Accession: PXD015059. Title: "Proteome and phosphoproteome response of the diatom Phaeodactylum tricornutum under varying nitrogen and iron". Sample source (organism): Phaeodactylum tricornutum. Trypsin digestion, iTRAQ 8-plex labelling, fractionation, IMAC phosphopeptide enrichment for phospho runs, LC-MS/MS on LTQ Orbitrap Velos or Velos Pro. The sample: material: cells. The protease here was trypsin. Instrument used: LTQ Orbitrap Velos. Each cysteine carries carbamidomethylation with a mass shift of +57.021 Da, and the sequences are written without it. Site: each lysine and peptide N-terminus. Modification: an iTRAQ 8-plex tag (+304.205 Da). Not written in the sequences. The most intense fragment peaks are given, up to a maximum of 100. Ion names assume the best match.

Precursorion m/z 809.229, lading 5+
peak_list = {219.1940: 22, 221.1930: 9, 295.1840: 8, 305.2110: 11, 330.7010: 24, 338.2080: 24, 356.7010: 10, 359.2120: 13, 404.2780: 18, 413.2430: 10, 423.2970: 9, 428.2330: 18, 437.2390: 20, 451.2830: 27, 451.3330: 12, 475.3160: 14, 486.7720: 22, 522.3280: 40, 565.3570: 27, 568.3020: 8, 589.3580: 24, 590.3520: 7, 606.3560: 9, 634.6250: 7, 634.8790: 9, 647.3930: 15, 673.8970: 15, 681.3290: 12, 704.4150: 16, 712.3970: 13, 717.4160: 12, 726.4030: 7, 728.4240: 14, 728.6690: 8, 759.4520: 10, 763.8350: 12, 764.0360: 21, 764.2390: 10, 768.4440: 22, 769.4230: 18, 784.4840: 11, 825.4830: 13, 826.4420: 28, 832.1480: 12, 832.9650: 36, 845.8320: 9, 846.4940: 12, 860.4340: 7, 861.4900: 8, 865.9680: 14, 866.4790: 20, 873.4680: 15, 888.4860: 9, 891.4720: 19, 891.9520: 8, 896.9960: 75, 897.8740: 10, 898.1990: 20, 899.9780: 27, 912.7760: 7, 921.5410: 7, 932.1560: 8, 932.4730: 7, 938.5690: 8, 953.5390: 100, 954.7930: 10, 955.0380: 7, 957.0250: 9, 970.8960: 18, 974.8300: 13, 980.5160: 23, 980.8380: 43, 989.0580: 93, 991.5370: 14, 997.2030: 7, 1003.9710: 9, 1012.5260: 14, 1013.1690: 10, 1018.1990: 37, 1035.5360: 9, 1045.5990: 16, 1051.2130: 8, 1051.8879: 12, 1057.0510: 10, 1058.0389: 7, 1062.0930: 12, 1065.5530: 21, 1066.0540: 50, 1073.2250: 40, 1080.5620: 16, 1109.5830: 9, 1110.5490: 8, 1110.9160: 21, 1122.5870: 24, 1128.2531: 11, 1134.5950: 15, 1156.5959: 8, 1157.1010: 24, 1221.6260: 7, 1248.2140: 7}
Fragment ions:
| m/z | ion |
|---|---|
| 565.3570 | y2 +NK |
| 712.3970 | y3 +M[Oxidation] |
| 356.7010 | y3^2 |
| 825.4830 | y4 +L |
| 413.2430 | y4^2 |
| 938.5690 | y5 +I |
| 769.4230 | y10^2 |
| 826.4420 | y11^2 +N |
| 899.9780 | y12^2 +F |
| 1156.5959 | y17^2 |
| 980.5160 | y22^3 |
| 1018.1990 | y23^3 +L |
| 1051.2130 | y24^3 +V |
| 1128.2531 | y27^3 +GSS |
| 404.2780 | b1 +V |
| 475.3160 | b2 +A |
| 589.3580 | b3 +N |
| 717.4160 | b5 +AG |
| 891.4720 | b7 +SS |
| 865.9680 | b14^2 |
| 1066.0540 | b18^2 |
| 1122.5870 | b19^2 +I |
| 1035.5360 | b26^3 |
| 1073.2250 | b27^3 +I |
| 1110.9160 | b28^3 +L |
| 921.5410 | y5-NH3 |
| 1012.5260 | y14-NH3^2 |
| 873.4680 | b7-H2O |
| 1057.0510 | b18-H2O^2 |
| 305.2110 | whole tag |
Interpretation: VANAGSSVLFTIHQ[Deamidated]PSSEIFNSFDHLILM[Oxidation]NK, probability 0.50 / VANAGSSVLFTIHQPSSEIFNSFDHLILM[Oxidation]NK with an M+1 precursor, probability 0.05
Observed mass: 4041.109 Da